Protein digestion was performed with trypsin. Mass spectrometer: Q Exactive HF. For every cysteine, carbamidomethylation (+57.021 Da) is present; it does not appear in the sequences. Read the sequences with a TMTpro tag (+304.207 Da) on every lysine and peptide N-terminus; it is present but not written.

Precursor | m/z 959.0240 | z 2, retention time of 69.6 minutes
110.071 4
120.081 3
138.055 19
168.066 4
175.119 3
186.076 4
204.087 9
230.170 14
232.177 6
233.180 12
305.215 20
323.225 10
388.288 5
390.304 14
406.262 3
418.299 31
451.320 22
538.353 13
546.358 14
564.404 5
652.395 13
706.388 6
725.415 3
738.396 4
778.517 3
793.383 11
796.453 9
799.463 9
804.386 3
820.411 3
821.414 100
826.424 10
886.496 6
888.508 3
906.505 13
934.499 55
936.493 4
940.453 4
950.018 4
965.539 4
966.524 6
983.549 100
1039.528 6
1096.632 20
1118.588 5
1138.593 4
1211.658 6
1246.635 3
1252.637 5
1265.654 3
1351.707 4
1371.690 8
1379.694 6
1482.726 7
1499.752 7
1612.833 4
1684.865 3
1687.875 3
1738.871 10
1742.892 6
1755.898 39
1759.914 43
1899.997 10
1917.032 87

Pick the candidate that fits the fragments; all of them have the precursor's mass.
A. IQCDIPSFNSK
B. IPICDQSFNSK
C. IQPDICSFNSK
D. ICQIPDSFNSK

Option A. Per candidate, the matched b and y ions number 18 for A, 10 for B, 12 for C and 12 for D.

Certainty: 99%
Matched peaks:
120.081 imm(F)
305.215 intact tag
390.304 a1
418.299 b1
451.320 y1
538.353 y2
546.358 b2
652.395 y3
706.388 b3
799.463 y4
804.386 b4-NH3
821.414 b4
886.496 y5
906.505 a5
934.499 b5
950.018 prec-H2O++
965.539 y6-H2O
966.524 y6-NH3
983.549 y6
1096.632 y7
1118.588 b7
1211.658 y8
1265.654 b8
1351.707 a9
1371.690 y9
1379.694 b9
1482.726 y10-NH3
1499.752 y10
1917.032 prec